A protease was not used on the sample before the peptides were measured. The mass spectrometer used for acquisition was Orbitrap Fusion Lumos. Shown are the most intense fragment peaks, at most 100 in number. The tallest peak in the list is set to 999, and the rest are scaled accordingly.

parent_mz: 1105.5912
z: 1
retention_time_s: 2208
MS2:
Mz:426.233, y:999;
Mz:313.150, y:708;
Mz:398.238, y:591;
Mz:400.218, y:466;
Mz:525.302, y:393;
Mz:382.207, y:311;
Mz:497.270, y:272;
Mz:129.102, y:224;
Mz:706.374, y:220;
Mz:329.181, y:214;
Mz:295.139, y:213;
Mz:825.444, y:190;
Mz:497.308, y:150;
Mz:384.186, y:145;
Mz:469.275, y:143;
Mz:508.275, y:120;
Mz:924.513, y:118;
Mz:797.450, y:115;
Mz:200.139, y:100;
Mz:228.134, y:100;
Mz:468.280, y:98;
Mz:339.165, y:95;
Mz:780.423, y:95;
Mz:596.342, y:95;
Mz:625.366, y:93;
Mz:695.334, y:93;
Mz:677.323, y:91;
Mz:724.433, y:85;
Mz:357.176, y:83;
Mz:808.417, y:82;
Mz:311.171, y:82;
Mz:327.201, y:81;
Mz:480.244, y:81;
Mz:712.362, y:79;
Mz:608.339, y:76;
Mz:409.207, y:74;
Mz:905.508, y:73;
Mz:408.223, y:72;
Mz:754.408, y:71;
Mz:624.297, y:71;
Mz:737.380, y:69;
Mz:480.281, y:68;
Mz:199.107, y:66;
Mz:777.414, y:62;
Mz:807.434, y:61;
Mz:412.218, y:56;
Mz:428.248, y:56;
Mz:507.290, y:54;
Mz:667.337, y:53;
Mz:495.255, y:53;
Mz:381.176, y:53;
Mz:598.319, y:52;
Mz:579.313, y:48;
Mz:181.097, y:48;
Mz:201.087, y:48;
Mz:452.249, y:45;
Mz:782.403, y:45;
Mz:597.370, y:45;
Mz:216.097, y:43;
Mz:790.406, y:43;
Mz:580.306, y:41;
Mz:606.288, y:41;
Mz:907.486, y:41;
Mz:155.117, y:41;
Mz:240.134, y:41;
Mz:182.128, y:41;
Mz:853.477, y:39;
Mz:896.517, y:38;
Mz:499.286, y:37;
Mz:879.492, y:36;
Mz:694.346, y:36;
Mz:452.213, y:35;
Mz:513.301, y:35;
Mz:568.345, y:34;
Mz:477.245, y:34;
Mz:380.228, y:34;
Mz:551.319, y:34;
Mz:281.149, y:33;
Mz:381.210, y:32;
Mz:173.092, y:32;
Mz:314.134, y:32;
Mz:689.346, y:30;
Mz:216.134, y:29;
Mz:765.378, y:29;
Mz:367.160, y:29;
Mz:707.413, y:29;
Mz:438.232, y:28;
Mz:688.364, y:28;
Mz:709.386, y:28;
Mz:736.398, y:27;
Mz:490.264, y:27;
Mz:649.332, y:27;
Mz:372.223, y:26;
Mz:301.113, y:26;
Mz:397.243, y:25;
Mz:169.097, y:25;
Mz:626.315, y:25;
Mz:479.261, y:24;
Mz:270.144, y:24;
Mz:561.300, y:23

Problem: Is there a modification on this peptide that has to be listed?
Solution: The answer is no.

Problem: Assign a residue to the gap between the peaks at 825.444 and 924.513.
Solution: Spacing 99.069 -> valine (V), residue mass 99.068.

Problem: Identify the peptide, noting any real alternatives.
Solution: AEKAPTNIVY
Reliability: secure

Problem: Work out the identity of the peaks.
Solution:
mz,ion
281.149,y2 +VY
508.275,y4 +NI
706.374,y6 +PT
777.414,y7 +A
905.508,y8 +K
201.087,b2 +AE
329.181,b3 +K
400.218,b4 +A
497.270,b5 +P
598.319,b6 +T
712.362,b7 +N
825.444,b8 +I
924.513,b9 +V
490.264,y4-18
688.364,y6-18
689.346,y6-17
479.261,b5-18
480.244,b5-17
580.306,b6-18
694.346,b7-18
695.334,b7-17
807.434,b8-18
808.417,b8-17
907.486,b9-17
173.092,a2
372.223,a4
469.275,a5
797.450,a8
896.517,a9
270.144,internal APT
295.139,internal PTN-18
313.150,internal PTN
327.201,internal NIV
384.186,internal APTN
398.238,internal KAPT
426.233,internal EKAP
428.248,internal TNIV
525.302,internal PTNIV

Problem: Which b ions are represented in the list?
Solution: b2, b3, b4, b5, b6, b7, b8 and b9.